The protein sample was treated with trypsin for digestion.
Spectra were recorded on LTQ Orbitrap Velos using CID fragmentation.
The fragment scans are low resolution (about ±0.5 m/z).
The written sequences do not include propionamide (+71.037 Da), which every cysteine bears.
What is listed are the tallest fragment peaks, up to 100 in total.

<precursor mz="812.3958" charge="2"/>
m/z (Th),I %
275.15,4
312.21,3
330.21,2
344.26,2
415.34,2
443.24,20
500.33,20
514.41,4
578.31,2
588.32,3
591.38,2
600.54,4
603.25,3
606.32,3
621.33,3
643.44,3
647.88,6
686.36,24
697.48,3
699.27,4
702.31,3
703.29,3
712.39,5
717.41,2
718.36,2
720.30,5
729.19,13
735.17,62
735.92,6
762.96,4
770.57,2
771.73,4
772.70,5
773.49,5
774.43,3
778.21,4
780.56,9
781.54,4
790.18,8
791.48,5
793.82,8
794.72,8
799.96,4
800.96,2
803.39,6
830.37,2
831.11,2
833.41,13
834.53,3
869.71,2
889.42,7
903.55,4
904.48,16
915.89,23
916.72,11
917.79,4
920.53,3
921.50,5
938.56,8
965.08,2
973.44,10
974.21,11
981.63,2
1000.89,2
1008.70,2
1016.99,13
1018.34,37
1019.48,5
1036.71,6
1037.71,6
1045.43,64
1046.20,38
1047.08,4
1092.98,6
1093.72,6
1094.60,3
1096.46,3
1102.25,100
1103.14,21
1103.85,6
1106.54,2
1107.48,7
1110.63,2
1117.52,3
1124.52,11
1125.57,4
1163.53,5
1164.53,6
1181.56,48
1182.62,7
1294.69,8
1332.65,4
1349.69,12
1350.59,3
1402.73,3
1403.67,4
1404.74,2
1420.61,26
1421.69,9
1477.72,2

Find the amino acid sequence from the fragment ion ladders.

The precursor, m/z 812.3958 with charge state 2+, has neutral mass 1622.777 Da.

In the y series, reading runs from the C-terminus and begins at water plus a proton (19.018):
y ion 275.15: +256.13 = a gap consistent with K/Q + K/Q
y ion 500.33: +225.18 = perhaps K/Q + P (order unknown)
y ion 686.36: +186.03 = W
y ion 833.41: +147.05 = a gap consistent with F, or M(+15.99)
y ion 904.48: +71.07 = A
y ion 1018.34: +113.86 = N
y ion 1181.56: +163.22 = Y
y ion 1294.69: +113.13 = L/I
Last y ion to MH+: 329.09 = a gap (residues unknown)

b ladder (N-terminus first), start = proton (1.007):
b ion 330.21: +329.20 = a gap (residues unknown)
b ion 606.32: +276.11 = perhaps E + F, or E + M(+15.99), or L/I + Y (order unknown)
b ion 720.30: +113.98 = N
b ion 791.48: +71.18 = A
b ion 938.56: +147.08 = a gap consistent with F, or M(+15.99)
b ion 1124.52: +185.96 = W
b ion 1349.69: +225.17 = perhaps K/Q + P (order unknown)
b ion 1420.61: +70.92 = A
b ion 1477.72: +57.11 = G
Mass difference, last b ion to MH+ minus H2O: 128.05 = K/Q

Partial sequence: [gap 329.20]LYNA[gap 147.08]W[gap 225.17]AG(K/Q). Each L may be isoleucine.

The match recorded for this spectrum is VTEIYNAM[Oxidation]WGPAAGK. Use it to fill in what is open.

329.20 = VTE (calculated 329.159)
147.08 = M[Oxidation] (calculated 147.035)
225.17 = GPA (calculated 225.111)
Total: 1622.776 Da calculated, 1622.777 Da from the precursor.

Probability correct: 99%
Annotation:
y3	275.15
b3-18	312.21
b3	330.21
a4	415.34
y5 or b4	443.24
y6	500.33
a5	578.31
b5-18	588.32
b5	606.32
y7	686.36
b6-18	702.31
y13^2+	712.39
b6	720.30
b7	791.48
y8	833.41
y8 isotope	834.53
y9	904.48
b8-17	921.50
b8	938.56
y10	1018.34
y10 isotope	1019.48
b9-18	1106.54
b9-17	1107.48
b9	1124.52
b9 isotope	1125.57
y11	1181.56
y11 isotope	1182.62
y12	1294.69
b12-17	1332.65
b12	1349.69
b12 isotope	1350.59
b13-18	1402.73
b13-17	1403.67
b13-17 isotope	1404.74
b13	1420.61
b13 isotope	1421.69
b14	1477.72